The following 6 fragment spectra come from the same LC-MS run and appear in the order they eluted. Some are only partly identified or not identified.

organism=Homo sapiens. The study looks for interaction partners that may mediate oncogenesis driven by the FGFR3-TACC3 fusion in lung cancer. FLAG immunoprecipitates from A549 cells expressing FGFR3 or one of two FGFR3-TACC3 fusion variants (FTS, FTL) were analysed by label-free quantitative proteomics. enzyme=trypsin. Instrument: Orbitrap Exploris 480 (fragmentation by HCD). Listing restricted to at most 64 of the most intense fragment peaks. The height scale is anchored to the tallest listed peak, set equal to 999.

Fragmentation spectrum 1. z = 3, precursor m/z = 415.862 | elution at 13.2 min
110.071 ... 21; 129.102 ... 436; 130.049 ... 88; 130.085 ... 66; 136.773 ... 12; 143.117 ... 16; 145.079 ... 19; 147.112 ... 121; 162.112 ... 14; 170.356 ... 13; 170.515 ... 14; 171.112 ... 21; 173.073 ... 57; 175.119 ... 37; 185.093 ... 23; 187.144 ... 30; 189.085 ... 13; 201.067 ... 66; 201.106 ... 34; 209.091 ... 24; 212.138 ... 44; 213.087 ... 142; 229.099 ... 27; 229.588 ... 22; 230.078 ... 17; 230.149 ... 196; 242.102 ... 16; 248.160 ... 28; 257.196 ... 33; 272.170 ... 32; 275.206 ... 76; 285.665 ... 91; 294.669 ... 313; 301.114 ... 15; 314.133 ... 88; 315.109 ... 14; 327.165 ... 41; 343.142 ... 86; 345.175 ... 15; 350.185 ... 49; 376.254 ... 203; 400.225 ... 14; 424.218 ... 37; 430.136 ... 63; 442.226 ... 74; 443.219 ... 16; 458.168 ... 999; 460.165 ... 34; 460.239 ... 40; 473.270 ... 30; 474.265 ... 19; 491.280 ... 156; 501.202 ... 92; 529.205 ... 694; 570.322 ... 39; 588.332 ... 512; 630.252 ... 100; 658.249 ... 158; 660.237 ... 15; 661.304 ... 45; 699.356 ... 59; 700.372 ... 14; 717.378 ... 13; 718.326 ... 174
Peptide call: M[Oxidation]VND[Dehydrated]AEPDTKK (confidence 65%); alternatively M[Oxidation]VNDAE[Dehydrated]PDTKK (confidence 20%)
The peaks do not settle the modification site.
Neutral mass: 1244.564 Da
Peak labels (first sequence): {"y1-H2O": 129.102, "y1-NH3": 130.085, "y1": 147.112, "int(PD-CO)": 185.093, "int(TK-H2O)": 212.138, "int(PD)": 213.087, "b2-H2O": 229.099, "int(TK)": 230.149, "y2-H2O": 257.196, "y2": 275.206, "y5-H2O^2": 285.665, "y5^2": 294.669, "int(PDT)": 314.133, "int(DTK-H2O)": 327.165, "b3-H2O": 343.142, "int(DTK)": 345.175, "y6-H2O^2": 350.185, "y3": 376.254, "int(PDTK)": 442.226, "y8^2": 443.219, "b4": 458.168, "y4-H2O": 473.270, "y4": 491.280, "b5": 529.205, "y5-H2O": 570.322, "y5": 588.332, "a6": 630.252, "b6": 658.249, "y6": 717.378}

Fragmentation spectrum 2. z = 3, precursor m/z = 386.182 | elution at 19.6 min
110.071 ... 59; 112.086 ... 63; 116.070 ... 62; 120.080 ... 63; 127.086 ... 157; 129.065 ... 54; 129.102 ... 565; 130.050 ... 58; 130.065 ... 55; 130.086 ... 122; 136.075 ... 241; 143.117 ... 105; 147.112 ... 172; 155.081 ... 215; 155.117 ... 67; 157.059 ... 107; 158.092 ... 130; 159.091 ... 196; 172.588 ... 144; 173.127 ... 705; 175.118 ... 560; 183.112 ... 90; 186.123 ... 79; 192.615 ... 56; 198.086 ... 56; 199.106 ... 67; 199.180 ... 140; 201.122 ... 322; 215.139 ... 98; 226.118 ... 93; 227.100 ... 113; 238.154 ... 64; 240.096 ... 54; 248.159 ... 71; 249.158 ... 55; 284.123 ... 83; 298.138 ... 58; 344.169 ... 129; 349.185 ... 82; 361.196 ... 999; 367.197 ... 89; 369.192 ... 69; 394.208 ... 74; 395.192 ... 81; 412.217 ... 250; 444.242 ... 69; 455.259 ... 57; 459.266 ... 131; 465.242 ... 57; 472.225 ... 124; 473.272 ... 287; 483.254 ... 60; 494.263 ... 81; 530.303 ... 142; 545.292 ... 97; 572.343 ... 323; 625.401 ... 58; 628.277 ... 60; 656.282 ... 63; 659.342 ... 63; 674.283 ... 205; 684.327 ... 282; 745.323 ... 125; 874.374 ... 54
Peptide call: KGPEADSE[Dehydrated]WR (confidence 50%); alternatively KGPEAD[Dehydrated]SEWR (confidence 20%); alternatively KGPEADS[Dehydrated]EWR (confidence 20%)
The peaks do not settle the modification site.
Neutral mass: 1155.524 Da
Peak labels (first sequence): {"imm R-NH3": 112.086, "y1-NH3": 158.092, "imm W": 159.091, "y2-NH3^2": 172.588, "y1": 175.118, "b2": 186.123, "int(GPE)": 284.123, "int(PEA)": 298.138, "y2-NH3": 344.169, "y2": 361.196, "b4-H2O": 394.208, "b4-NH3": 395.192, "b4": 412.217, "a5": 455.259, "b5-H2O": 465.242, "y3": 472.225, "b5": 483.254, "y5-H2O": 656.282, "y5": 674.283, "y6": 745.323}

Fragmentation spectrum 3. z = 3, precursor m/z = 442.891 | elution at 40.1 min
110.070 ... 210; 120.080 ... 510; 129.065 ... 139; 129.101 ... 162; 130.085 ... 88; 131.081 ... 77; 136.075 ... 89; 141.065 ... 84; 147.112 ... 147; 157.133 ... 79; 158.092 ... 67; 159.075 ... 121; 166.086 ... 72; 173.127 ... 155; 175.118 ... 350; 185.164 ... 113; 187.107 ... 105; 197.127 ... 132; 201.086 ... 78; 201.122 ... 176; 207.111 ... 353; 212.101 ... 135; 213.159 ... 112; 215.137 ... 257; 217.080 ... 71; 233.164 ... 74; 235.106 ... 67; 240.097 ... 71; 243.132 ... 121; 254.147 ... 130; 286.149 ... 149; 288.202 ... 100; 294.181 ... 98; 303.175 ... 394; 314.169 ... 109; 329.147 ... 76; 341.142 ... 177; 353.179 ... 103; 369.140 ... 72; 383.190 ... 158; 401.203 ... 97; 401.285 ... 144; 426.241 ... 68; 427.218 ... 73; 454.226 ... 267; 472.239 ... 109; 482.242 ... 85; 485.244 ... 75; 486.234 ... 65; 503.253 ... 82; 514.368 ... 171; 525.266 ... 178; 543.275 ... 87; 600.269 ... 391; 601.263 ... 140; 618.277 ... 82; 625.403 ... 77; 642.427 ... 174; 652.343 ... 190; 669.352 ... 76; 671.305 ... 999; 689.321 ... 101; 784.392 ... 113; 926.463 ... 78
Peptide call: no reliable match
Neutral mass: 1325.651 Da

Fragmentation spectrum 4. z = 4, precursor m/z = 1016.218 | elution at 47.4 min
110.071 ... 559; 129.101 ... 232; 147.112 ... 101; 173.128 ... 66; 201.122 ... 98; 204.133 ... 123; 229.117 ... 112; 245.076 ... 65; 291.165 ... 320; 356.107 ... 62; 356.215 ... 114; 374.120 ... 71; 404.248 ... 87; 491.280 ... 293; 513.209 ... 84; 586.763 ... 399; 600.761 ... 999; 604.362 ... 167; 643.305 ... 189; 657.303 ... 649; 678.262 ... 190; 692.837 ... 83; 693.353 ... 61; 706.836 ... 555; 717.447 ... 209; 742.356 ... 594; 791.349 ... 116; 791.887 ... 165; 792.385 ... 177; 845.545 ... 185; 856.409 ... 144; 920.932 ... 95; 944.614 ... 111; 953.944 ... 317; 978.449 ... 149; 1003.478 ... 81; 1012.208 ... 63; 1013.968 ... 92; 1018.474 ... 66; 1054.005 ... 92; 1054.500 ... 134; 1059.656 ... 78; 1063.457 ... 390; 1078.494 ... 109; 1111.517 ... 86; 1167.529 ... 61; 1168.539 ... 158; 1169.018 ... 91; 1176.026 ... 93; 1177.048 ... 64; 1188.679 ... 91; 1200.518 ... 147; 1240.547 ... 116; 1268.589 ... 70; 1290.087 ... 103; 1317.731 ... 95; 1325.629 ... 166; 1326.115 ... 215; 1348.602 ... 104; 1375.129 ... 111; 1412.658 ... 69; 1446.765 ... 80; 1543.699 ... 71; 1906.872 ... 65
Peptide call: C[Pyro-carbamidomethyl]GSGPVHISGQHLVAVEEDAESEDEEEEDVKLLSISGK (confidence 65%)
Neutral mass: 4060.843 Da
Peak labels: {"imm H": 110.071, "y1-H2O": 129.101, "y1": 147.112, "int(IS-CO)": 173.128, "int(IS)": 201.122, "y2": 204.133, "int(VE)": 229.117, "int(ED)": 245.076, "y3": 291.165, "int(EED-H2O)": 356.107, "int(EED)": 374.120, "y4": 404.248, "y5": 491.280, "b12^2": 600.761, "y6": 604.362, "b13^2": 657.303, "b7": 678.262, "b14^2": 706.836, "y7": 717.447, "b15^2": 742.356, "b8": 791.349, "b16^2": 791.887, "b16^2 isotope": 792.385, "y8": 845.545, "b17^2": 856.409, "b18^2": 920.932, "y9": 944.614, "y17^2": 953.944, "b19^2": 978.449, "b20^2": 1013.968, "y18^2": 1018.474, "y19^2": 1054.005, "y19^2 isotope": 1054.500, "b11": 1063.457, "b21^2": 1078.494, "y20^2": 1111.517, "y21-NH3^2": 1167.529, "y21^2": 1176.026, "y11": 1188.679, "b12": 1200.518, "y22^2": 1240.547, "y23^2": 1290.087, "y12": 1317.731, "y25^2": 1375.129, "b14": 1412.658, "y13": 1446.765}

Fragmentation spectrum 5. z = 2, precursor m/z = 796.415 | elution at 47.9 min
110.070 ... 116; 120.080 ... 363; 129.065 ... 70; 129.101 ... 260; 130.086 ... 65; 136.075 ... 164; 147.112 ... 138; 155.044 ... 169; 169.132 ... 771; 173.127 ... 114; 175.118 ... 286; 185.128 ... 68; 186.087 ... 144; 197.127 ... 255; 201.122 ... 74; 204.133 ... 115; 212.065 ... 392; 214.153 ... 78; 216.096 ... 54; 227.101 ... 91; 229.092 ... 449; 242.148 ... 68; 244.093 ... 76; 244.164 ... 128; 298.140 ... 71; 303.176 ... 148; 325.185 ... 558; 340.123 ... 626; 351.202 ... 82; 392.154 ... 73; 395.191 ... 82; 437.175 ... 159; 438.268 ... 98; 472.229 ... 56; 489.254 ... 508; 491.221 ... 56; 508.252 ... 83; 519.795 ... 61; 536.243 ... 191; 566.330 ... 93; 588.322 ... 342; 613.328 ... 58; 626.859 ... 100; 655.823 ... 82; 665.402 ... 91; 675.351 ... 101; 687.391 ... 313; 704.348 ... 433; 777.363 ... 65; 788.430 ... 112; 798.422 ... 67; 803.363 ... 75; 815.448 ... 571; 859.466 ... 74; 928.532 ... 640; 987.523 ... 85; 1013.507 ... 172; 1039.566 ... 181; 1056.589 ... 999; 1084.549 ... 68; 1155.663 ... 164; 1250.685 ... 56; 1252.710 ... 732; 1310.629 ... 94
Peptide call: GN[Ammonia-loss]GQPVQLQVVWQR (confidence 55%); alternatively GNGQ[Ammonia-loss]PVQLQVVWQR (confidence 15%)
The peaks do not settle the modification site.
Neutral mass: 1590.815 Da
Peak labels (first sequence): {"b2": 155.044, "int(PV-CO)": 169.132, "y1": 175.118, "int(GQ)": 186.087, "int(PV)": 197.127, "b3": 212.065, "int(QL-CO)": 214.153, "int(QL)": 242.148, "y2": 303.176, "int(QPV)": 325.185, "b4": 340.123, "b5": 437.175, "int(PVQL)": 438.268, "y3-NH3": 472.229, "y3": 489.254, "a6": 508.252, "b6": 536.243, "int(PVQLQ)": 566.330, "y4": 588.322, "y10^2": 626.859, "y5": 687.391, "y6-NH3": 798.422, "y6": 815.448, "y7": 928.532, "y8-NH3": 1039.566, "y8": 1056.589, "y9": 1155.663, "y10": 1252.710}

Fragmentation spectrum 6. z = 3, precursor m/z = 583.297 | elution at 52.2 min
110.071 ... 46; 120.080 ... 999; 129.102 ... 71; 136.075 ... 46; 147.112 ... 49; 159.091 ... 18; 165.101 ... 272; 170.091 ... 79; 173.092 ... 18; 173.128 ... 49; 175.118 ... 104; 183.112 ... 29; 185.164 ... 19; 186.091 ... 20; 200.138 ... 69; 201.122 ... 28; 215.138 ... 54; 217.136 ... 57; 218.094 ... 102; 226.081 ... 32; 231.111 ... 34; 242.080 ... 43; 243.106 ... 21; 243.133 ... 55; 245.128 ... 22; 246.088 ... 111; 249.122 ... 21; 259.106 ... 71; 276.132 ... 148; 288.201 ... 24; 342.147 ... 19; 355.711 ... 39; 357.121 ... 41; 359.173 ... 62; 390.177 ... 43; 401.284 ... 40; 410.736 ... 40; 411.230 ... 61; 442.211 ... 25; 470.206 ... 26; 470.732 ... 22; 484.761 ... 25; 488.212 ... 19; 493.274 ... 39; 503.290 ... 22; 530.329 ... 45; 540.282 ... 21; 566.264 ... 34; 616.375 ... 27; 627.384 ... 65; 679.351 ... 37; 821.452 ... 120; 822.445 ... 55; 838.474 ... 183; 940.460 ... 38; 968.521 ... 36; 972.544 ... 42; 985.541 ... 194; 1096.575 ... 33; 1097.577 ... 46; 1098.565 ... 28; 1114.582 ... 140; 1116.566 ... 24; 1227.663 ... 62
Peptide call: FQNMLEFQT[Dehydrated]PELLR (confidence 90%)
Theoretical neutral mass: 1746.8763 Da; Neutral mass: 1746.869 Da
Peak labels: {"imm F": 120.080, "y1": 175.118, "int(LE-CO)": 215.138, "int(ML-CO)": 217.136, "int(NM-CO)": 218.094, "int(QN)": 243.106, "int(LE)": 243.133, "int(ML)": 245.128, "int(NM)": 246.088, "b2-NH3": 259.106, "b2": 276.132, "y2": 288.201, "y6^2": 355.711, "int(NML)": 359.173, "b3": 390.177, "y3": 401.284, "y7-H2O^2": 410.736, "y7-NH3^2": 411.230, "y8-NH3^2": 484.761, "int(NMLE)": 488.212, "y8^2": 493.274, "y4": 530.329, "y5": 627.384, "y7-NH3": 821.452, "y7": 838.474, "y8-NH3": 968.521, "y8": 985.541, "y9-H2O": 1096.575, "y9": 1114.582, "y10": 1227.663}